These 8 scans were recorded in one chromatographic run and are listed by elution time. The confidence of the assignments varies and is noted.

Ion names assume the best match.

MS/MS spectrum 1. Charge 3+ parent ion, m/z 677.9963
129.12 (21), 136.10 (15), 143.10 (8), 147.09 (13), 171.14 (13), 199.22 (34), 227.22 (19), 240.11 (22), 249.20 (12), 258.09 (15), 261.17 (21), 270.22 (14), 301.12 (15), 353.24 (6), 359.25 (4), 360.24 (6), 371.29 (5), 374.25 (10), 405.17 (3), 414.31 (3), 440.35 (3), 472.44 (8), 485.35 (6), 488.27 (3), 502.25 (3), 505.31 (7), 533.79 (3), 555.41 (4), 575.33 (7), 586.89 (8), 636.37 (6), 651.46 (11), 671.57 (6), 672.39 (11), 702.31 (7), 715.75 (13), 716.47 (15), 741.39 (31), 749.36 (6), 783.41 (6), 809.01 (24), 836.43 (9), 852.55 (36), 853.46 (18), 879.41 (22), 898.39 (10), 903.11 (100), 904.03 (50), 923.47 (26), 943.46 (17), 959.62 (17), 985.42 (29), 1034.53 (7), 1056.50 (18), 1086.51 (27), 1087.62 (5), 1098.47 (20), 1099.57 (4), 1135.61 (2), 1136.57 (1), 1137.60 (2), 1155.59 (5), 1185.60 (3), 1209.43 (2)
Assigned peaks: 943.46 (y9), 472.44 (y9(2+)), 586.89 (y11(2+) +ND), 651.46 (y12(2+) +E), 715.75 (y13(2+) +E), 809.01 (y14(2+) +W), 852.55 (y15(2+) +S), 903.11 (y16(2+) +T), 959.62 (y17(2+) +L), 227.22 (b2 +IL), 672.39 (b11(2+)), 440.35 (y5-NH3), 1155.59 (y11-NH3), 199.22 (a2), 702.31 (a6)
Candidate: ILTSWEENDRVQCAGGPR as its M+1 isotope
Match probability: 0.90

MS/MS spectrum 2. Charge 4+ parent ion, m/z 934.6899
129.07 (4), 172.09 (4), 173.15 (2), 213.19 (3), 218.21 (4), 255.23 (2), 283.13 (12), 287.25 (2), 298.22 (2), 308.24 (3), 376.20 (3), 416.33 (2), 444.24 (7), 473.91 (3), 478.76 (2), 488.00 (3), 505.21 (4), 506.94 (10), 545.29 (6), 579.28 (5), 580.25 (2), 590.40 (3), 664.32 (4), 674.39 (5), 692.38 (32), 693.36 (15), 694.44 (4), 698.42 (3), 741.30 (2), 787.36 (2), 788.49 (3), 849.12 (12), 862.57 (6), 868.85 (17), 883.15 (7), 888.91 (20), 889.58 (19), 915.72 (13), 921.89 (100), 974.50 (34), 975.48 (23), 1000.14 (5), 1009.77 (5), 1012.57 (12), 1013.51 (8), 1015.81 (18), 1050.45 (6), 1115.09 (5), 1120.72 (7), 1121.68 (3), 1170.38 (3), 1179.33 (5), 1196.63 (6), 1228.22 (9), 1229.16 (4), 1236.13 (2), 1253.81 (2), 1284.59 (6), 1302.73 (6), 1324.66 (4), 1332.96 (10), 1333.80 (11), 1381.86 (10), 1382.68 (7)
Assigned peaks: 218.21 (y2 +AK), 444.24 (y4 +PE), 545.29 (y5 +T), 787.36 (y7 +LE), 1012.57 (y10 +PAG), 506.94 (y10(2+)), 1120.72 (y21(2+)), 1228.22 (y23(2+) +SQ), 1381.86 (y26(2+) +PPL), 921.89 (y26(3+)), 287.25 (b3 +TGK), 416.33 (b4 +E), 579.28 (b5 +Y), 692.38 (b6 +I), 974.50 (b9 +PGQ), 129.07 (y1-H2O), 1324.66 (y13-H3PO4), 888.91 (y16(2+) or y26-H3PO4(3+)), 1015.81 (y29(3+) or b29-H2O(3+)), 1332.96 (y25(2+) or y26-H3PO4(2+)), 580.25 (b5 iso1), 693.36 (b6 iso1), 975.48 (b9 iso1), 1013.51 (y10 iso1)
Candidate: TGKEYIPGQPPLSQSSDSSPTRNS(+79.97)EPAGLETPEAK
Match probability: 0.55
Could also be: TGKEYIPGQPPLSQSSDSS(+79.97)PTRNSEPAGLETPEAK (confidence 0.30); TGKEYIPGQPPLSQSSDSSPT(+79.97)RNSEPAGLETPEAK (confidence 0.05); another sequence or form (confidence 0.10)

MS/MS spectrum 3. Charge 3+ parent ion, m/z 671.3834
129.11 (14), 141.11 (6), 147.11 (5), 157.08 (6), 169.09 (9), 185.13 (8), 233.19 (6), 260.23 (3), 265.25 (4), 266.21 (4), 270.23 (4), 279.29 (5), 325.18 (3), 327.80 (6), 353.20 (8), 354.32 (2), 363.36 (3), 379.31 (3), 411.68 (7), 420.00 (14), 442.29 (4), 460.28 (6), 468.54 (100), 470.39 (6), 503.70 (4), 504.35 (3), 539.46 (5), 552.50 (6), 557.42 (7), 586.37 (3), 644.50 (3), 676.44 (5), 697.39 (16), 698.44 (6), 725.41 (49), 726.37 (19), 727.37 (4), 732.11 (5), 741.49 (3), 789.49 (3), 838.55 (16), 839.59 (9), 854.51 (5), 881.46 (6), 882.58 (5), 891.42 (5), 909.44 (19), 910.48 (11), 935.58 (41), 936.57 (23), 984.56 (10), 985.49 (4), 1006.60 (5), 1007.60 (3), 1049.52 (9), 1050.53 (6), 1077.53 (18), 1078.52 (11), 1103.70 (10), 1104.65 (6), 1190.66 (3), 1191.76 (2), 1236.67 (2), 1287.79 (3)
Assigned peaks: 147.11 (y1 +K), 260.23 (y2 +I), 470.39 (y4 +PI), 741.49 (y7 +AIS), 838.55 (y8 +P), 420.00 (y8(2+)), 935.58 (y9 +P), 468.54 (y9(2+)), 1103.70 (y11 +PA), 552.50 (y11(2+)), 1190.66 (y12 +S), 1287.79 (y13 +P), 644.50 (y13(2+)), 460.28 (b4), 327.80 (b6(2+) +PP), 725.41 (b7 +A), 363.36 (b7(2+)), 909.44 (b9 +PS), 1077.53 (b11 +PA), 129.11 (y1-H2O), 442.29 (b4-H2O), 891.42 (b9-H2O), 697.39 (a7), 881.46 (a9), 1049.52 (a11), 726.37 (b7 iso1), 839.59 (y8 iso1), 910.48 (b9 iso1), 936.57 (y9 iso1), 1078.52 (b11 iso1), 1104.65 (y11 iso1), 1191.76 (y12 iso1)
Candidate: R(+14.02)MASPPAPSPAPPAISPIIK
Match probability: 0.75
Could also be: another sequence or form (confidence 0.25)

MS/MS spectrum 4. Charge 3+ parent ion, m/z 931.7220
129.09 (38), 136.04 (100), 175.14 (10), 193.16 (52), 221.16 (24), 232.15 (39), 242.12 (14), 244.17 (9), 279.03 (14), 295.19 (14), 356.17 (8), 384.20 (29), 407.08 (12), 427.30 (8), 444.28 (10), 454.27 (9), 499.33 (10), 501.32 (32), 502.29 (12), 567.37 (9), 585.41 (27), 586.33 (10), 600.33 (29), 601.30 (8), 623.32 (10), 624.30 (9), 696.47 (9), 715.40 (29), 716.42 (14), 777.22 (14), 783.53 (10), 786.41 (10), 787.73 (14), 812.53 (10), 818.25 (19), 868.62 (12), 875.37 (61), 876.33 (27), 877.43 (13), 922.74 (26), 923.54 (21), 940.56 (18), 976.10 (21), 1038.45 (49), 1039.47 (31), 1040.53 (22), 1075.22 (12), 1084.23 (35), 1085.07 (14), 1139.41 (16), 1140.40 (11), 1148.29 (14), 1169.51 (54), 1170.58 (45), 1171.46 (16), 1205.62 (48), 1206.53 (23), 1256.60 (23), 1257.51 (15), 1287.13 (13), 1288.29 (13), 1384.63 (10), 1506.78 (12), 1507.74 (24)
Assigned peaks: 175.14 (y1 +R), 232.15 (y2 +G), 444.28 (y4 +PD), 501.32 (y5 +G), 600.33 (y6 +V), 715.40 (y7 +D), 818.25 (y8 +C), 875.37 (y9 +G), 1038.45 (y10 +Y), 1169.51 (y11 +M), 585.41 (y11(2+)), 1256.60 (y12 +S), 1384.63 (y13 +Q), 868.62 (y16(2+) +HTL), 940.56 (y18(2+) +GS), 976.10 (y19(2+) +A), 1084.23 (y21(2+) +SE), 1148.29 (y22(2+) +Q), 1205.62 (y23(2+) +N[+0.9840]), 1287.13 (y24(2+) +Y), 221.16 (b2 +GY), 384.20 (b3 +Y), 499.33 (b4 +N[+0.9840]), 696.47 (b13-H2O(2+)), 193.16 (a2), 356.17 (a3), 136.04 (Imm-Y), 502.29 (y5 iso1), 601.30 (y6 iso1), 716.42 (y7 iso1), 876.33 (y9 iso1), 1039.47 (y10 iso1), 1170.58 (y11 iso1), 1257.51 (y12 iso1)
Candidate: GYYN[+0.9840]QSEAGSHTLQSMYGCDVGPDGR
Match probability: 0.75
Could also be: GYYNQ[+0.9840]SEAGSHTLQSMYGCDVGPDGR (confidence 0.15); another sequence or form (confidence 0.10)

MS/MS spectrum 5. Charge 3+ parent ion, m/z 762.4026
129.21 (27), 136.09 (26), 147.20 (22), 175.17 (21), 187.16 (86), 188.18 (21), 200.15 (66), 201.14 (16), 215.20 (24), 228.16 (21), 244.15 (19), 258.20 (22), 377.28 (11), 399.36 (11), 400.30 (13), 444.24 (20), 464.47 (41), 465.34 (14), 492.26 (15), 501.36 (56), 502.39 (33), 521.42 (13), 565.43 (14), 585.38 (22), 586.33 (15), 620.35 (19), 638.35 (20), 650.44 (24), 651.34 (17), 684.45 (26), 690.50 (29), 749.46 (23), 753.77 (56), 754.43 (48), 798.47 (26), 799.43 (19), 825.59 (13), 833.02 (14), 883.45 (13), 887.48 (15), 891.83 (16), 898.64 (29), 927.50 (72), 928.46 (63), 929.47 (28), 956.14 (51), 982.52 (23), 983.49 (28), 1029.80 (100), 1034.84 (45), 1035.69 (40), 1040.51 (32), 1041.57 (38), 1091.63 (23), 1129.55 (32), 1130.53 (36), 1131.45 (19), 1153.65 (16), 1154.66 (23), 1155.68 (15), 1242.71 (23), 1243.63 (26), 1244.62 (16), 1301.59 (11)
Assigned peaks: 147.20 (y1 +K), 501.36 (y4 +PEQ), 638.35 (y5 +H), 982.52 (y8 +CQL), 1129.55 (y9 +F), 565.43 (y9(2+)), 377.28 (y9(3+)), 1242.71 (y10 +L), 399.36 (b3 +RIE), 200.15 (b3(2+)), 585.38 (b5 +GE), 684.45 (b6 +V), 400.30 (b7(2+) +N[+0.9840]), 1041.57 (b9 +EI), 521.42 (b9(2+)), 1154.66 (b10 +L), 1301.59 (b11 +F), 258.20 (y2-NH3), 620.35 (y5-H2O), 129.21 (a1 or y1-H2O), 1155.68 (b10 iso1)
Candidate: RIEGEVN[+0.9840]EILFCQLHPEQK as its M+2 isotope
Match probability: 0.85
Could also be: RIEGEVNEILFCQLHPEQK as its M+3 isotope (confidence 0.05)

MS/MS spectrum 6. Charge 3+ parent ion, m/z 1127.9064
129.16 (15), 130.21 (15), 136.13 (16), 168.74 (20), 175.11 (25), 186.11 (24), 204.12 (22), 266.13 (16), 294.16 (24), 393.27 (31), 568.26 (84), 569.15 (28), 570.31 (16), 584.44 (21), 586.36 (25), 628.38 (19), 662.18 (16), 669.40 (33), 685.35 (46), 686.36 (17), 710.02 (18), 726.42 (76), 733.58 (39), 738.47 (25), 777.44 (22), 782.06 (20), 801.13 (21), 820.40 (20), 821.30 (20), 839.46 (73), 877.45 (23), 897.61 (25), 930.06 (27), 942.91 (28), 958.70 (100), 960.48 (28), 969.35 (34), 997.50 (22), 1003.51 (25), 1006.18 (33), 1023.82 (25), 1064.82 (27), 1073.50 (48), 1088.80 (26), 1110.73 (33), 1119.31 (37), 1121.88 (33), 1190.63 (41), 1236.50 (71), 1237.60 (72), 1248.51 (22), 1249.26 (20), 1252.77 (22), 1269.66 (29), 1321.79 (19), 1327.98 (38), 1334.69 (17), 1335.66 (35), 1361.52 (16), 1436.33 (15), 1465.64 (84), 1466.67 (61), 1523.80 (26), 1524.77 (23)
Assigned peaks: 175.11 (y1 +R), 568.26 (y5), 669.40 (y6 +T), 726.42 (y7 +G), 839.46 (y8 +I), 1073.50 (y10 +AY), 1236.50 (y11 +Y), 1335.66 (y12 +V), 1523.80 (y14 +ST), 958.70 (y18(2+)), 1465.64 (b15), 733.58 (b15(2+)), 782.06 (b16(2+) +P), 1023.82 (b21(2+)), 1327.98 (b26(2+)), 1003.51 (b30(3+)), 820.40 (b7-H2O), 1121.88 (p-H2O(3+)), 136.13 (Imm-Y), 569.15 (y5 iso1), 1466.67 (b15 iso1), 1524.77 (y14 iso1)
Candidate: LHYVHSTPGGSGSANPPVVSTVYAYIGTPPAQR as its M+1 isotope
Match probability: 0.65
Could also be: LHYVHSTPGGSGSAN(+0.98)PPVVSTVYAYIGTPPAQR (confidence 0.25)

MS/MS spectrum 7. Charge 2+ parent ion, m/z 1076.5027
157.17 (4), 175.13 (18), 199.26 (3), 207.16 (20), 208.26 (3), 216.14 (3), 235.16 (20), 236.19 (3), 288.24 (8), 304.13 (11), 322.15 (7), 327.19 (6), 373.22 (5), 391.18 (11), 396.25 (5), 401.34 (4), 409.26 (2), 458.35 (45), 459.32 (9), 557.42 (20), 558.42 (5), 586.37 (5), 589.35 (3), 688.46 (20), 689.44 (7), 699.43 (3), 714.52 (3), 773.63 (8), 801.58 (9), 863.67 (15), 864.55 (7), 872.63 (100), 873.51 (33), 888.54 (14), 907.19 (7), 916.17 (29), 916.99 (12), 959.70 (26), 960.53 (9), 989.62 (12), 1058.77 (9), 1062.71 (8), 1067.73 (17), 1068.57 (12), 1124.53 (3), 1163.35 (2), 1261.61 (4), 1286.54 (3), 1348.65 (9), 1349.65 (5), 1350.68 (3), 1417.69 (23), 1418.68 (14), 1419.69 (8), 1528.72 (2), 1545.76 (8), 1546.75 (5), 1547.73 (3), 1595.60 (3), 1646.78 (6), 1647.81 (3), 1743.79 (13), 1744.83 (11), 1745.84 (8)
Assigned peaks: 175.13 (y1 +R), 288.24 (y2 +I), 401.34 (y3 +L), 458.35 (y4 +G), 557.42 (y5 +V), 688.46 (y6 +M), 801.58 (y7 +L), 888.54 (y8 +S), 1417.69 (y13), 1545.76 (y14 +Q), 773.63 (y14(2+)), 1646.78 (y15 +T), 1743.79 (y16 +P), 872.63 (y16(2+)), 916.17 (y17(2+) +S), 959.70 (y18(2+) +S), 235.16 (b2 +SF), 322.15 (b3 +S), 409.26 (b4 +S), 1595.60 (b15), 989.62 (b19(2+)), 157.17 (y1-H2O), 1528.72 (y14-NH3), 863.67 (y16-H2O(2+)), 304.13 (b3-H2O), 391.18 (b4-H2O), 589.35 (b6-H2O), 1163.35 (b11-H2O), 207.16 (a2), 1067.73 (p-H2O(2+)), 459.32 (y4 iso1), 558.42 (y5 iso1), 689.44 (y6 iso1), 1418.68 (y13 iso1), 1546.75 (y14 iso1), 1647.81 (y15 iso1), 1744.83 (y16 iso1)
Candidate: SFSSPTQCSH[+15.9949]CT[-18.0106]SLMVGLIR
Match probability: 0.30
Could also be: another sequence or form (confidence 0.70)

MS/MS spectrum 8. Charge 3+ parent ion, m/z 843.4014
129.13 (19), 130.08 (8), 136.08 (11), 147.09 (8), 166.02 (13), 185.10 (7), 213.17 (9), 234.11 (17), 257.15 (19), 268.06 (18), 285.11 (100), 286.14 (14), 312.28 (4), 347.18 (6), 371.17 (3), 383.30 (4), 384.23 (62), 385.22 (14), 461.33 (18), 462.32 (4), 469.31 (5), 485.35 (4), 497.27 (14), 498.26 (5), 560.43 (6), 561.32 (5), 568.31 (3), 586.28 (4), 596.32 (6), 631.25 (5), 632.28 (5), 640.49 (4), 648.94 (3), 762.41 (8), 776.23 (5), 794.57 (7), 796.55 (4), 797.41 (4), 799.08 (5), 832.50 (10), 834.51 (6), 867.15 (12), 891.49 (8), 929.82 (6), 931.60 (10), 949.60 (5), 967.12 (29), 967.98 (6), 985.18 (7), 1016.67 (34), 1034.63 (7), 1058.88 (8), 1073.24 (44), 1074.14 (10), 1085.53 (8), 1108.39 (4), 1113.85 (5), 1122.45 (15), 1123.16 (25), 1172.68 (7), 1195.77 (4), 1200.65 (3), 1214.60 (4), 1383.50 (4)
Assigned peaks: 147.09 (y1 +K), 234.11 (y2 +S), 347.18 (y3 +L), 461.33 (y4 +N), 560.43 (y5 +V), 631.25 (y6 +A), 931.60 (y17(2+)), 967.12 (y18(2+) +A), 1016.67 (y19(2+) +V), 1073.24 (y20(2+) +I), 1122.45 (y21(2+) +V), 285.11 (b2 +FH), 384.23 (b3 +V), 497.27 (b4 +I), 596.32 (b5 +V), 796.55 (b7 +AE), 1214.60 (b11), 949.60 (b17(2+)), 985.18 (b18(2+) +A), 1034.63 (b19(2+) +V), 129.13 (y1-H2O), 648.94 (y12-H2O(2+)), 268.06 (b2-NH3), 257.15 (a2), 469.31 (a4), 568.31 (a5), 867.15 (y16(2+) or b16-H2O(2+)), 385.22 (b3 iso1), 462.32 (y4 iso1), 498.26 (b4 iso1)
Candidate: FHVIVAECAPFCQGHE[-18.0106]M[+15.9949]AVNLSK
Match probability: 0.35
Could also be: another sequence or form (confidence 0.65)

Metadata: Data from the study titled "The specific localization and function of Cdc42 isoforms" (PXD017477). The sample under study is from Homo sapiens. The study asks whether the two splice isoforms of CDC42, the ubiquitous (CDC42u) and the brain isoform (CDC42b), bind different partners. GFP-tagged constitutively active forms of each isoform, and a GFP-only control, were expressed in HEK cells and pulled down with GFP-Trap beads. Co-precipitated proteins were identified by LC-MS/MS with 4 replicates per condition. The sample: strain: HEK; material: cell lysate; extract: GFP-Trap immunoprecipitation, on-bead trypsin/LysC digest; time: 2 days after transfection. Protease for the digest: trypsin. The instrument was Orbitrap Fusion, and the fragmentation method was HCD. Fragment tolerance: 0.5 m/z.